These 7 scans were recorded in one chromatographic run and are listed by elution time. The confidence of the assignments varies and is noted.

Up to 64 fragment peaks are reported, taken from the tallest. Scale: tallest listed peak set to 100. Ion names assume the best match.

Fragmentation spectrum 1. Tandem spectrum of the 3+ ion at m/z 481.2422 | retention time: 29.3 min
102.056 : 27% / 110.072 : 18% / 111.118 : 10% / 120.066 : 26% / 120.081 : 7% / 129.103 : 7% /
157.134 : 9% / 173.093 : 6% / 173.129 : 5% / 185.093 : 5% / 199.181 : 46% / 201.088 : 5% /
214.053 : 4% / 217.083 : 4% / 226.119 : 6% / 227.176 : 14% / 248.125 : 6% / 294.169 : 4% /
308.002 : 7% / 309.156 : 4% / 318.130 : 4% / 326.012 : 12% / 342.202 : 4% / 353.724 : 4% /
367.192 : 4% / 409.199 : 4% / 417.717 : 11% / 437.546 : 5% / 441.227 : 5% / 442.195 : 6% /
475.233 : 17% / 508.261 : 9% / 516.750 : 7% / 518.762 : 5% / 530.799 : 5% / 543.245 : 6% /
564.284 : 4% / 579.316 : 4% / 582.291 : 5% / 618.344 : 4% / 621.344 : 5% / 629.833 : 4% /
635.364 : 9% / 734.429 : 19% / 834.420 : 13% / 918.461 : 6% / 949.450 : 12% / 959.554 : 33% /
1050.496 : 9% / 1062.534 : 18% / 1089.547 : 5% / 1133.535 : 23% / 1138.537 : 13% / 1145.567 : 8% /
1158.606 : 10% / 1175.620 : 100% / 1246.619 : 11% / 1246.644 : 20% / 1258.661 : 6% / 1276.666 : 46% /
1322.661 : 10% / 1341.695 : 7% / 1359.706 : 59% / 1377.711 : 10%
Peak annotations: 120.066 (y1); 227.176 (b2); 342.202 (b3); 635.364 (b5); 734.429 (b6); 959.554 (b8); 530.799 (b9^2+); 1175.620 (b10); 1322.661 (b11); 102.056 (y1-H2O); 318.130 (y3-CH4SO); 618.344 (b5-NH3); 1158.606 (b10-NH3); 579.316 (b10-H2O^2+); 1258.661 (b11-CH4SO); 199.181 (a2); 475.233 (precursor-H2O^3+); 217.083 (int TD); 226.119 (int PQ); 294.169 (int HR); 442.195 (int PQTD); 508.261 (int DHRV); 110.072 (Imm-H)
Possible identities:
1. LLDHRVPQTDM[Oxidation]T, probability 95%
Precursor mass error: +1.1 ppm
Bond coverage: 8 of 11
Measured neutral mass: 1440.705 Da
Stretches of unproven order: H4-R5, P7-Q8

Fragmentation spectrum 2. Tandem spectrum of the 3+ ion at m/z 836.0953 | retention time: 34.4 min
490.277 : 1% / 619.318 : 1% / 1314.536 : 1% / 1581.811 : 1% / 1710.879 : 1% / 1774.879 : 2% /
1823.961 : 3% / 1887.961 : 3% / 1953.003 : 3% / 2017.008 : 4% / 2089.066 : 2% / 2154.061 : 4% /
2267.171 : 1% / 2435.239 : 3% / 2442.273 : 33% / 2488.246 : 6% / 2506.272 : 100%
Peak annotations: 1774.879 (y15); 1887.961 (y16); 2017.008 (y17); 2154.061 (y18); 490.277 (b4); 619.318 (b5); 1710.879 (y15-CH4SO); 1823.961 (y16-CH4SO); 1953.003 (y17-CH4SO); 2506.272 (precursor)
Possible identities:
1. [Gln->pyro-Glu]-QKLHELQEKLSPLGEEM[Oxidation]RDRA, probability 90%
Precursor mass error: -0.2 ppm
Bond coverage: 4 of 20
Measured neutral mass: 2505.264 Da
Stretches of unproven order: Q1-L3, Q7-A21

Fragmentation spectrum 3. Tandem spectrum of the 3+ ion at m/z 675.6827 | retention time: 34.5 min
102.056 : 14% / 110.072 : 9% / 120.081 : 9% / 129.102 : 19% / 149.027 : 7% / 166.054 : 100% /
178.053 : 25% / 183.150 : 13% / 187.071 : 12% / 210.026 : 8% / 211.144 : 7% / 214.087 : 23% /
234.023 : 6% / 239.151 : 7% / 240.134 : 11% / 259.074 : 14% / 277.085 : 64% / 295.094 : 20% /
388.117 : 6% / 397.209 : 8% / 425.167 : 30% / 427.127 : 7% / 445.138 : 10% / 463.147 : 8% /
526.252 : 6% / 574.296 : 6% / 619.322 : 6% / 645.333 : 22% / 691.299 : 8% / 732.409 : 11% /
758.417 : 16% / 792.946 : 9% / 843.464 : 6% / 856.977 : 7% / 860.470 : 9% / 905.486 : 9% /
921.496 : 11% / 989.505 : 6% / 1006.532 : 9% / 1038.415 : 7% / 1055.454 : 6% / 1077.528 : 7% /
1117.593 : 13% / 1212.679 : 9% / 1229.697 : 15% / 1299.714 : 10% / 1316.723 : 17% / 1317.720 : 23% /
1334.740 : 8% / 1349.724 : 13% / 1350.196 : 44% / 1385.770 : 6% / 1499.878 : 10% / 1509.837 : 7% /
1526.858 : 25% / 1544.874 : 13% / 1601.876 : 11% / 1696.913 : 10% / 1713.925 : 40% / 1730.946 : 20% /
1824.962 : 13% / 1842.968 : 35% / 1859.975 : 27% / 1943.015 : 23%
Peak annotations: 166.054 (y1); 295.094 (y2); 691.299 (y6); 1006.532 (b8); 1334.740 (b11); 1544.874 (b13); 1601.876 (b14); 1730.946 (b15); 1859.975 (b16); 277.085 (y2-H2O); 463.147 (y4-H2O); 239.151 (b2-H2O); 240.134 (b2-NH3); 619.322 (b5-NH3); 732.409 (b6-NH3); 860.470 (b7-NH3); 989.505 (b8-NH3); 1117.593 (b9-NH3); 1229.697 (b10-H2O); 1316.723 (b11-H2O); 1317.720 (b11-NH3); 1526.858 (b13-H2O); 792.946 (b14-NH3^2+); 1713.925 (b15-NH3); 856.977 (b15-H2O^2+); 1842.968 (b16-NH3); 921.496 (b16-H2O^2+); 183.150 (int PL-CO); 187.071 (int GE); 211.144 (int PL); 397.209 (int PLGE); 526.252 (int PLGEE); 102.056 (Imm-E); 110.072 (Imm-H)
Possible identities:
1. QKLHELQEKLSPLGEEM[Oxidation], probability 90%
Precursor mass error: +0.7 ppm
Bond coverage: 6 of 16
Measured neutral mass: 2024.026 Da
Stretches of unproven order: Q1-E8, K9-S11, P12-L13
Further peaks fit a co-eluting peptide: SGEGDFLAEGGGVR [z=2] - 574.296 (y6); 645.333 (y7); 758.417 (y8); 905.486 (y9); 1077.528 (y11)

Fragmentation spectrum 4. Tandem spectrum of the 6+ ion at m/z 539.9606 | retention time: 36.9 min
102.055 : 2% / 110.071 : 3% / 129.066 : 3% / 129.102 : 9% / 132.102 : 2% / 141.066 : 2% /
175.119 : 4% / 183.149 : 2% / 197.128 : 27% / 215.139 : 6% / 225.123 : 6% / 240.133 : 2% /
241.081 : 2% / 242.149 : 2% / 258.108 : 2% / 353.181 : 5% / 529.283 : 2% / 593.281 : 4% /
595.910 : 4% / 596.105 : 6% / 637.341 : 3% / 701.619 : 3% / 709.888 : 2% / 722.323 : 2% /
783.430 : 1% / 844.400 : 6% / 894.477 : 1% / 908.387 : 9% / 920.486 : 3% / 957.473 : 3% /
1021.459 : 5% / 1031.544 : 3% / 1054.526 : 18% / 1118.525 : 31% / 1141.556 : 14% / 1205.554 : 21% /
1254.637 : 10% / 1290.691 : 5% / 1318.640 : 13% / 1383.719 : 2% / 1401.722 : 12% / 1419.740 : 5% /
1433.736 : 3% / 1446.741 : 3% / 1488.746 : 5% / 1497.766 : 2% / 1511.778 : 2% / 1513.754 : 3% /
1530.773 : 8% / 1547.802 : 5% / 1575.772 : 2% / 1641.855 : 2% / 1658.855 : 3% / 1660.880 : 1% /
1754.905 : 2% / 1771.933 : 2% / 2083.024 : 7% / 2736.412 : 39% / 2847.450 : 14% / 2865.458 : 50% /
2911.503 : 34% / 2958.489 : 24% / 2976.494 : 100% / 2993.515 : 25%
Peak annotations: none
Possible identities: unassigned
Measured neutral mass: 3233.720 Da

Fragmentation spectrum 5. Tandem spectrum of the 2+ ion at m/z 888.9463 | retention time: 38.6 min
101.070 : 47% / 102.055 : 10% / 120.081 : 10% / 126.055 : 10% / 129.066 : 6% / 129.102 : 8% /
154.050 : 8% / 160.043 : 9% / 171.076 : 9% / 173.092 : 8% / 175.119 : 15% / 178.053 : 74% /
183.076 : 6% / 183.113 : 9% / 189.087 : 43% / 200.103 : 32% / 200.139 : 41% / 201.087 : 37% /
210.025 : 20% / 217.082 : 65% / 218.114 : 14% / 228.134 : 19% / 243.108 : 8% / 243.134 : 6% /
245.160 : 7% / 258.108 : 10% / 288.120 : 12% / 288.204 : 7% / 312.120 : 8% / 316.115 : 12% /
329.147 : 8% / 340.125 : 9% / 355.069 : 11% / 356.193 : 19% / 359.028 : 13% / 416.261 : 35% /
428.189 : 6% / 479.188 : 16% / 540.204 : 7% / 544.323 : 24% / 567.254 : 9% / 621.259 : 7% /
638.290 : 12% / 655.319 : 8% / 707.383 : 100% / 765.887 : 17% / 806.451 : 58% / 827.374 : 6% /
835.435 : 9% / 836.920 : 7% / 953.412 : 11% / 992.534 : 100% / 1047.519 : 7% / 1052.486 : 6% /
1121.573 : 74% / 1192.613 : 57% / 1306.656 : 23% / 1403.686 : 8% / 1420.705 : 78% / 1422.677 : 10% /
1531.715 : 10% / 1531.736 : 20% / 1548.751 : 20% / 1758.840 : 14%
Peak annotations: none
Possible identities: not identified
Measured neutral mass: 1775.878 Da

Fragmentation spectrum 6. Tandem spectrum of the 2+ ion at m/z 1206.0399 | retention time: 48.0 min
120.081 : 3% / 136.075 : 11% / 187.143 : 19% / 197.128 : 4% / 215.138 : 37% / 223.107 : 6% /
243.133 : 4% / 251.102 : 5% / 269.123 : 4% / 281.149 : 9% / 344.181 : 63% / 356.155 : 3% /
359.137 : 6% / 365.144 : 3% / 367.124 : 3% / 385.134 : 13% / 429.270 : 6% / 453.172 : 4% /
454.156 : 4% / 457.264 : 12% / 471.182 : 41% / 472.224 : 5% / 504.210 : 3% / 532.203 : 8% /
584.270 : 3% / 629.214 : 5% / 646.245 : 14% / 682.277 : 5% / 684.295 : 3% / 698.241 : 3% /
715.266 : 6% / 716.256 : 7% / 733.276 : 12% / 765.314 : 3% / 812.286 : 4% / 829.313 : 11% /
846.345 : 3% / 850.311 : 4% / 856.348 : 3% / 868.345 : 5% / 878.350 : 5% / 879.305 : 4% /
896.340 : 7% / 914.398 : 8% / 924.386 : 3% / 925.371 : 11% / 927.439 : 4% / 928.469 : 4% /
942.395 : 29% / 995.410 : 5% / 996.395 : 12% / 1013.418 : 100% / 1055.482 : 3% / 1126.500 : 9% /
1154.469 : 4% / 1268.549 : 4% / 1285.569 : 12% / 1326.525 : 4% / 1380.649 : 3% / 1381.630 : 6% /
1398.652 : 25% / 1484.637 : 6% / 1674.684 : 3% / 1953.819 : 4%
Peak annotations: 281.149 (y2); 1013.418 (y9); 1126.500 (y10); 1484.637 (y13); 215.138 (b2); 344.181 (b3); 457.264 (b4); 927.439 (b9); 1285.569 (b12); 1398.652 (b13); 995.410 (y9-H2O); 996.395 (y9-NH3); 197.128 (b2-H2O); 1268.549 (b12-NH3); 1380.649 (b13-H2O); 1381.630 (b13-NH3); 187.143 (a2); 429.270 (a4); 223.107 (int SY-CO); 243.133 (int LE); 251.102 (int SY); 269.123 (int PGN); 356.155 (int PGNS); 359.137 (int PNM[Oxidation]); 365.144 (int NSY); 385.134 (int PDGD); 471.182 (int PGNSD); 472.224 (int PNM[Oxidation]I); 532.203 (int PDGDF); 646.245 (int PDGDFN); 120.081 (Imm-F); 136.075 (Imm-Y)
Possible identities:
1. TLEIPGNSDPNM[Oxidation]IPDGDFNSYV, probability 90%
Precursor mass error: +0.7 ppm
Bond coverage: 7 of 21
Measured neutral mass: 2410.065 Da
Stretches of unproven order: T1-L2, P5-D9, P10-M12, P14-S20, Y21-V22

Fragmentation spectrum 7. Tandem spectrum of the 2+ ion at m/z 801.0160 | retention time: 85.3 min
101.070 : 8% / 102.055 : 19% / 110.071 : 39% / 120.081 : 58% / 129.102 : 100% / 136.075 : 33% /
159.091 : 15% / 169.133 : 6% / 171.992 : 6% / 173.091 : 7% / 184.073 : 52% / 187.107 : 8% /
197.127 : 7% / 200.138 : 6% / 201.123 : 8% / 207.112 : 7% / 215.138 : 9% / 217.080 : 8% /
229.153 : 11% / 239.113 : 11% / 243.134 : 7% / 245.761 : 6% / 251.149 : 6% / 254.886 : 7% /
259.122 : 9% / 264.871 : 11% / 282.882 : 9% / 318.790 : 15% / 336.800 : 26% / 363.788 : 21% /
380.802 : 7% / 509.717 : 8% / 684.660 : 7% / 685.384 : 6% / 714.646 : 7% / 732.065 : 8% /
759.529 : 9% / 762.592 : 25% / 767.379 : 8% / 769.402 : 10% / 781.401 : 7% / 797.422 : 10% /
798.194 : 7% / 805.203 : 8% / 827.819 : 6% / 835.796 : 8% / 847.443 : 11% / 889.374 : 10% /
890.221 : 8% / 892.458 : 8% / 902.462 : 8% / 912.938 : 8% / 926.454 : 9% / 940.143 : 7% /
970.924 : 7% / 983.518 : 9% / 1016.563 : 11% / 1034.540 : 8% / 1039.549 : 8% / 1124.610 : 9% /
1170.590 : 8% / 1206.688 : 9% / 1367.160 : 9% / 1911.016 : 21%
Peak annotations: none
Possible identities: no confident match
Measured neutral mass: 1600.017 Da

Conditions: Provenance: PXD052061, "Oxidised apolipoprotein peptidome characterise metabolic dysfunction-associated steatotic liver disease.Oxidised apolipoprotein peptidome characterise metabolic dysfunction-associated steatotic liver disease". Source species: Homo sapiens. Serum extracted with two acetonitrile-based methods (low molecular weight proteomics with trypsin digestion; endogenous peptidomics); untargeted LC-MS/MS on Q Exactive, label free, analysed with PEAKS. Sample details: material: serum. No protease was added before measurement. Spectra from Q Exactive.